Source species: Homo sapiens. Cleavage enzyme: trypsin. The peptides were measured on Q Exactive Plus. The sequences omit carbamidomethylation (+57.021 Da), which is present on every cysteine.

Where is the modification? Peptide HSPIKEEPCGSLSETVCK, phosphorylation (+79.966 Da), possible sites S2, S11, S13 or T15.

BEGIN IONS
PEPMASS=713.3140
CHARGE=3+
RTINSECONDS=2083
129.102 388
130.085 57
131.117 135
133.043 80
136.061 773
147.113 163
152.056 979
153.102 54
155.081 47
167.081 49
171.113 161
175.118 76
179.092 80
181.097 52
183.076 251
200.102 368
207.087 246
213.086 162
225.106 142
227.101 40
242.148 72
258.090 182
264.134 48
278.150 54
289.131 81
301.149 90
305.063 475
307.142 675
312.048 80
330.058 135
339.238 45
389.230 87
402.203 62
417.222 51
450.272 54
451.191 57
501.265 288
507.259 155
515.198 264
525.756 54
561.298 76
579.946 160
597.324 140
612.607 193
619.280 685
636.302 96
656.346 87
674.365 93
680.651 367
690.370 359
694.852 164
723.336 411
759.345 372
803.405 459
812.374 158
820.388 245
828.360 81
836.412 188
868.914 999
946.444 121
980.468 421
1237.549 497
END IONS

A modification at S2 accounts for b2 at 305.063, y15^2 at 868.914 and y11 at 1237.549, whereas one at S11 does not. Compatible with b2 at 305.063, y15^2 at 868.914 and y11 at 1237.549: S2. Not compatible: S13. Putting the modification on S2 matches y11^2 at 619.280, y15^2 at 868.914 and y11 at 1237.549; putting it on T15 does not. Modification site S2, peptide HS[Phospho]PIKEEPCGSLSETVCK.

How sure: 0.99
Explained peaks: 129.10 = y1-H2O | 130.09 = y1-NH3 | 133.04 = imm. C(cam) | 147.11 = y1 | 207.09 = b2-H3PO4 | 227.10 = int. EP | 258.09 = int. PC | 289.13 = y2-H2O | 305.06 = b2 | 307.14 = y2 | 339.24 = int. PIK | 402.20 = b7-H3PO4^2 | 417.22 = b4-H3PO4 | 451.19 = b7^2 | 507.26 = y4 | 515.20 = b4 | 597.32 = int. PIKEE | 619.28 = y11^2 | 636.30 = y5 | 674.37 = b6-H3PO4 | 680.65 = precursor-H3PO4^3 | 723.34 = y6 | 803.41 = b7-H3PO4 | 812.37 = y14^2 | 836.41 = y7 | 868.91 = y15^2 | 980.47 = y9 | 1237.55 = y11